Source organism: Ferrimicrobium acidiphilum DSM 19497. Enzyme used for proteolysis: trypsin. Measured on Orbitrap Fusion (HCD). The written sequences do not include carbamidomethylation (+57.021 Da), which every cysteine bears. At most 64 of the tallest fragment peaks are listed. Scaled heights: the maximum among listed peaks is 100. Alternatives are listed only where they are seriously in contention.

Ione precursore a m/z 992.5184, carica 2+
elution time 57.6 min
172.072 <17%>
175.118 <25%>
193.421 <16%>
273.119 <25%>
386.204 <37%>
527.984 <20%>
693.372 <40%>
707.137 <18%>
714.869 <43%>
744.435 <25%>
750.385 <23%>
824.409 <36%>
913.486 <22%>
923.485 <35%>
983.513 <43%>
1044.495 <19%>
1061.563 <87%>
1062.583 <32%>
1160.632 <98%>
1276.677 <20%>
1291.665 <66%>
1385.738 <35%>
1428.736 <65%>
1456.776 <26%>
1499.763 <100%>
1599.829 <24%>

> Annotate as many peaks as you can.
175.118 y_1 | 744.435 y_8 | 1061.563 y_11 | 1160.632 y_12 | 1291.665 y_13 | 1428.736 y_14 | 714.869 y_14²⁺ | 1499.763 y_15 | 750.385 y_15²⁺ | 913.486 y_18²⁺ | 273.119 b_3 | 386.204 b_4 | 693.372 b_7 | 824.409 b_8 | 923.485 b_9 | 983.513 precursor-H2O²⁺

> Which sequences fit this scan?
1. SANLVAHMVSTQ(deam)GAAGSIIR, 0.95

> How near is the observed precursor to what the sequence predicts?
Error +0.7 ppm vs. calculated m/z 992.5177.

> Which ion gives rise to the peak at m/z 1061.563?
Assignment for m/z 1061.563: y_11, i.e. the last 11 residues (STQGAAGSIIR), charge 1+.

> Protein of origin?
DUF4232 domain-containing protein (FEAC_03240, A0A0D8FYV9), residues 73 to 92.

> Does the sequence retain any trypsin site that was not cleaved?
None were missed.